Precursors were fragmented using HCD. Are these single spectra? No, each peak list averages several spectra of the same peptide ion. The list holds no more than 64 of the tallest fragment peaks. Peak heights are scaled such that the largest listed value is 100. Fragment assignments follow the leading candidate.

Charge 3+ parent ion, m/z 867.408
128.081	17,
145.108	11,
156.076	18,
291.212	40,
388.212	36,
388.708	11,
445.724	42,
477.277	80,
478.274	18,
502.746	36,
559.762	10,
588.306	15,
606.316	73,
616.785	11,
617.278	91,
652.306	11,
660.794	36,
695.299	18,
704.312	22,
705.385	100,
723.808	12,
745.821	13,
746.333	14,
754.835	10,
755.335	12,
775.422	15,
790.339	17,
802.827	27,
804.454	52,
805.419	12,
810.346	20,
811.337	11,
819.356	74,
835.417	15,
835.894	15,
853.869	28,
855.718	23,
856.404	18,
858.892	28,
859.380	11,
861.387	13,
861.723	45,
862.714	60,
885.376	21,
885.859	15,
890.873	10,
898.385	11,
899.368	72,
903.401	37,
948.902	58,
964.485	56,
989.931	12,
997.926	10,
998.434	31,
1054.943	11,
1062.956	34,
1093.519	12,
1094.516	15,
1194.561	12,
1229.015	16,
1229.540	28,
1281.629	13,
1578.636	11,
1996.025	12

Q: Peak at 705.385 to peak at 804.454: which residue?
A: They sit 99.069 apart, and that matches valine (V) (residue mass 99.068).

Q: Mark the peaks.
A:
- 291.212: y1
- 477.277: y3
- 606.316: y4
- 705.385: y5
- 804.454: y6
- 964.485: y7
- 1093.519: y8
- 1194.561: y9
- 1281.629: y10
- 775.422: b4
- 388.212: b4²⁺
- 616.785: b8²⁺
- 997.926: b15²⁺
- 588.306: y4-H2O
- 790.339: y13-H2O²⁺
- 695.299: b10-NH3²⁺
- 745.821: b11-NH3²⁺
- 810.346: b12-NH3²⁺
- 861.387: p-H2O³⁺
- 861.723: p-NH3³⁺
- 145.108: tag ion
- 388.708: b4²⁺+i
- 478.274: y3+i
- 746.333: b11-NH3²⁺+i
- 1094.516: y8+i

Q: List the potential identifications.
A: [iTRAQ4plex]-ENK[iTRAQ4plex]DNNNDSSTEC[Carbamidomethyl]VVEGEK[iTRAQ4plex] [firm, 99%]

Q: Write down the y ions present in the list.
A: y1, y3, y4, y5, y6, y7, y8, y9 and y10.

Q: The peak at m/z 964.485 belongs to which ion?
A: m/z 964.485 is identified as y7, representing the last 7 residues (CVVEGEK), charge 1+.

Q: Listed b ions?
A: b4, b8 and b15.